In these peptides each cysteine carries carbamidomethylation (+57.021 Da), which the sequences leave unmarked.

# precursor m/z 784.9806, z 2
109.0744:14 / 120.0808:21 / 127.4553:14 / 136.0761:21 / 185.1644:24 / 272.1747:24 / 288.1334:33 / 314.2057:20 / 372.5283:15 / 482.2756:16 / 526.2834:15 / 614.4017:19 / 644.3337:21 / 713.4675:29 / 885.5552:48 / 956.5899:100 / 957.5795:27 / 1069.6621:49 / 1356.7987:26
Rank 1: IVTWLATAVRPLTK
Confidence: 0.99
Elemental formula: C74H125N19O18; Monoisotopic mass: 1567.9450 Da; Mass error: +1.1 ppm; Share of listed intensity explained: 68%; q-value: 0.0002; Taxon: Aspergillus brasiliensis
Fragment annotation:
- y5, 614.4017
- y6, 713.4675
- y8, 885.5552
- y9, 956.5899
- y10, 1069.6621
- y12, 1356.7987
- b3, 314.2057
- b4-H2O, 482.2756
- a2, 185.1644
- internal TW, 288.1334

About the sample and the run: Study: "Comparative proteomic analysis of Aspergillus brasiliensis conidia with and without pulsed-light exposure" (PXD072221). The origin of the sample is Aspergillus brasiliensis CBS 101740. Sample details: strain: CBS 101740; material: conidia; treatment: pulsed light; dose: 1.24 J/cm2. For digestion, trypsin was used. Spectrometer: Q Exactive HF.